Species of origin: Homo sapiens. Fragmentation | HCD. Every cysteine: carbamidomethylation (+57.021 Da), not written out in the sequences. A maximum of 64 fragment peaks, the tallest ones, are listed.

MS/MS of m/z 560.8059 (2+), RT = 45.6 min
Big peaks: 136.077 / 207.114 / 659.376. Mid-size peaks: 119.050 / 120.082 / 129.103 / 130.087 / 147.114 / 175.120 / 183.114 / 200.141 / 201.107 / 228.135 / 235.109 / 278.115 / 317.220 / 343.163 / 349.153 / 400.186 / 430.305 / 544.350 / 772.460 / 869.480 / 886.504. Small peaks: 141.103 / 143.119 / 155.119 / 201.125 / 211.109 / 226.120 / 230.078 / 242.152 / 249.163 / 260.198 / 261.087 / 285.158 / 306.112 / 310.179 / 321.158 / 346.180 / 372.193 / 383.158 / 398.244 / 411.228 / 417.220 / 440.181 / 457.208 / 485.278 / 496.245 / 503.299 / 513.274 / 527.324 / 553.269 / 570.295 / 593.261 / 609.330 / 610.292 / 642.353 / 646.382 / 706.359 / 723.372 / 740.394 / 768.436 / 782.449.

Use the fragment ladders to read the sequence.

Precursor at m/z 560.8059 and 2+, hence neutral mass 1119.597 Da.

y series, C-terminal residue first, counted from water plus a proton (19.018):
y1 147.114: +128.096 = K
y2 260.198: +113.084 = L/I
y3 317.220: +57.022 = G
y4 430.305: +113.085 = L/I
y5 544.350: +114.045 = N
y6 659.376: +115.026 = tentatively D
y7 772.460: +113.084 = L/I
y8 886.504: +114.044 = N
MH+ exceeds the last y ion by 234.10, corresponding to possibly A + Y, or F + S, or H + P

b series from the N-terminal end, starting value H+ (1.007):
b2 235.109: +234.102 = possibly A + Y, or F + S, or H + P
b3 349.153: +114.044 = N

That gives [234.102 Da]NL[115.026 Da]NLGLK; these steps do not settle the rest. L is written for L/I.

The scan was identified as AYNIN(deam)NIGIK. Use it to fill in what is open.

The gap of 234.102 is AY, calculated 234.100.
The gap of 115.026 is N(deam), calculated 115.027.
Its calculated mass is 1119.592 Da, and the precursor gives 1119.597.

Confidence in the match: firm, 98%
Marked peaks: 147.114 [y1], 260.198 [y2], 317.220 [y3], 430.305 [y4], 544.350 [y5], 659.376 [y6], 772.460 [y7], 886.504 [y8], 235.109 [b2], 349.153 [b3], 129.103 [y1-H2O], 130.087 [y1-NH3], 527.324 [y5-NH3], 642.353 [y6-NH3], 869.480 [y8-NH3], 207.114 [a2], 321.158 [a3], 200.141 [internal NI-CO], 228.135 [internal NI], 230.078 [internal N(deam)N], 278.115 [internal YN], 285.158 [internal NIG], 343.163 [internal NIN(deam)], 398.244 [internal NIGI], 400.186 [internal N(deam)NIG], 457.208 [internal NIN(deam)N], 136.077 [Imm-Y]